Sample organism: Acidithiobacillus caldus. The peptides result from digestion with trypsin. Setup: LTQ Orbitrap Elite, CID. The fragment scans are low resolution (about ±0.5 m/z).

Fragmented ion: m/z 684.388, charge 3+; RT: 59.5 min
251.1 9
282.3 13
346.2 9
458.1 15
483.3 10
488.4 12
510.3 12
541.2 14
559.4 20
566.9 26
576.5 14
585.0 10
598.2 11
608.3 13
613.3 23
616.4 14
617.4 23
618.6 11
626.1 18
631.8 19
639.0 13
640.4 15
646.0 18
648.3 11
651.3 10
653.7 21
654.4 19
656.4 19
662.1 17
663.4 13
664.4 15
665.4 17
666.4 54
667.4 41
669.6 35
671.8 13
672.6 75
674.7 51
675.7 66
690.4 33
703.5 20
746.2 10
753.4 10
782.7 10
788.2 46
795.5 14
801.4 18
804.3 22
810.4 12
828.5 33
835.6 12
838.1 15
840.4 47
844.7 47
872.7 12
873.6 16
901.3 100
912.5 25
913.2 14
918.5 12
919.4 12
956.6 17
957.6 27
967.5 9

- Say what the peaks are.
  [(690.4, "y6"), (919.4, "y8 +TQ"), (674.7, "y12^2+"), (788.2, "y14^2+ +AR"), (844.7, "y15^2+ +L"), (901.3, "y16^2+ +I"), (957.6, "y17^2+ +L"), (251.1, "b2 +HL"), (510.3, "b9^2+"), (566.9, "b10^2+ +I"), (801.4, "y7-17 or b7-18")]

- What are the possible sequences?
  HLILARDEAITQPSFLAR
Probability correct: 99%

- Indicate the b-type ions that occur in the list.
  b2, b9 and b10.

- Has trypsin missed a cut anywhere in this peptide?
  1 altogether: after R6.